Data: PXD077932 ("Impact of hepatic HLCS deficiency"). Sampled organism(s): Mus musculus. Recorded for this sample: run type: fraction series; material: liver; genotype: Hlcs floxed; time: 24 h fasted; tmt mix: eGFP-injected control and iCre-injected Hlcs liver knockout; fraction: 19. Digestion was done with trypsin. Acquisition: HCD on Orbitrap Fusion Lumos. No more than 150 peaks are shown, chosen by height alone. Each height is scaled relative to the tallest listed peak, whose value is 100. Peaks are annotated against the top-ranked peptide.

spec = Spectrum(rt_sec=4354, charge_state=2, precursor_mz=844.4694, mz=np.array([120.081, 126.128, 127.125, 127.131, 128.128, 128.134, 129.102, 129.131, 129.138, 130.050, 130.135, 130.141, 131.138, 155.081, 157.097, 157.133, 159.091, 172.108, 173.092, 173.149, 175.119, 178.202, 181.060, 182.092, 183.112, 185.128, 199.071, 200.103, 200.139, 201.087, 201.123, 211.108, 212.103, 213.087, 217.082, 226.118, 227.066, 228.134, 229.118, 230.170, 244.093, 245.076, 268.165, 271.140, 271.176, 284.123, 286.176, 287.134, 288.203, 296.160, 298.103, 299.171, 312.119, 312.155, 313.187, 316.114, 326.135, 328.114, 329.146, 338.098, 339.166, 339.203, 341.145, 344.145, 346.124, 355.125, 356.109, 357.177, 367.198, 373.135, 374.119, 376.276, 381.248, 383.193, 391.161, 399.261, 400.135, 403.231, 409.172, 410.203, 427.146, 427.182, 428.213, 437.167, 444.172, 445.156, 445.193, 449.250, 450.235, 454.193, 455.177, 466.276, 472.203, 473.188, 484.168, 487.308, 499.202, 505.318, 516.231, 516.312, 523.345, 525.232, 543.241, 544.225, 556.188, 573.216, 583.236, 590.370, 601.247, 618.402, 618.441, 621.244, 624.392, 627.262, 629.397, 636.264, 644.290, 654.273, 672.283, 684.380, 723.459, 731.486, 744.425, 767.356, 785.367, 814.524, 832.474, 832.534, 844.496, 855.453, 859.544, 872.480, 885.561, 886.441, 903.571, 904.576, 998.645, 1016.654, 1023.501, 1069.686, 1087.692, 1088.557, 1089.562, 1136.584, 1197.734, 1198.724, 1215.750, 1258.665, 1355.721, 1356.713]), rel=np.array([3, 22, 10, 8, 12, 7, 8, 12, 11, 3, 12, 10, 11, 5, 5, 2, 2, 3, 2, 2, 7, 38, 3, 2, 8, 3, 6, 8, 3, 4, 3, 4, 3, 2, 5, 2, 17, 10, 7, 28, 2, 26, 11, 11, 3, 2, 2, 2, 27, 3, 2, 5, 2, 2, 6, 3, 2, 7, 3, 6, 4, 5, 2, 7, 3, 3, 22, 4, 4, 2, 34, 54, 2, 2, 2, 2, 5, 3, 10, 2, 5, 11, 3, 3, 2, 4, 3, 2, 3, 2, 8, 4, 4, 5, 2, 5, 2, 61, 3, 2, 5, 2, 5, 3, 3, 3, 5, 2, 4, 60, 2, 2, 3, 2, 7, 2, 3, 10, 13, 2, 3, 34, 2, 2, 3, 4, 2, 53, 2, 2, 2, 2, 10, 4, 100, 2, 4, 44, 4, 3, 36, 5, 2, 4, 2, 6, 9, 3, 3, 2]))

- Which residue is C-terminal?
  Lysine, i.e. K.

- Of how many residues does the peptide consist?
  Residue count: 13.

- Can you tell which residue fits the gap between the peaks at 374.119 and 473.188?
  The residue mass of valine (V) is 99.068, which matches the gap of 99.069.

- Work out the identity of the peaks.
  376.276 y1, 505.318 y2, 618.402 y3, 731.486 y4, 832.534 y5, 903.571 y6, 1016.654 y7, 1087.692 y8, 1215.750 y9, 245.076 b2, 374.119 b3, 473.188 b4, 601.247 b5, 672.283 b6, 785.367 b7, 487.308 y2-H2O, 814.524 y5-H2O, 885.561 y6-H2O, 998.645 y7-H2O, 1069.686 y8-H2O, 1197.734 y9-H2O, 1198.724 y9-NH3, 227.066 b2-H2O, 356.109 b3-H2O, 455.177 b4-H2O, 583.236 b5-H2O, 654.273 b6-H2O, 767.356 b7-H2O, 217.082 a2, 346.124 a3, 445.193 a4, 644.290 a6, 155.081 AT-H2O internal, 157.133 AI-CO internal, 172.108 QA-CO internal, 173.092 AT internal, 185.128 AI internal, 200.103 QA internal, 200.139 VQ-CO internal, 201.123 EV-CO internal, 211.108 EV-H2O internal, 228.134 VQ internal, 229.118 EV internal, 268.165 IAT-H2O internal, 286.176 IAT internal, 299.171 VQA internal, 313.187 QAI internal, 326.135 DEV-H2O internal, 339.166 EVQ-H2O internal, 344.145 DEV internal, 357.177 EVQ internal, 399.261 IATL internal, 428.213 EVQA internal, 472.203 DEVQ internal, 230.170 whole tag, 126.128 tag reporter, 127.125 tag reporter, 127.131 tag reporter, 128.128 tag reporter, 128.134 tag reporter, 129.131 tag reporter, 129.138 tag reporter, 130.135 tag reporter, 130.141 tag reporter, 131.138 tag reporter, 904.576 y6 M+1

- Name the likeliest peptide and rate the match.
  EDEVQAIATLIEK(+229.16) (firm)

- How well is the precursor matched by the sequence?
  Computed m/z 844.4694, giving 0.0 ppm error.

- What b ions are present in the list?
  b2, b3, b4, b5, b6 and b7.

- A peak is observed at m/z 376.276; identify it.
  At m/z 376.276: y1, corresponding to the last residue (K), charge 1+.

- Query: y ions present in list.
  y1, y2, y3, y4, y5, y6, y7, y8 and y9.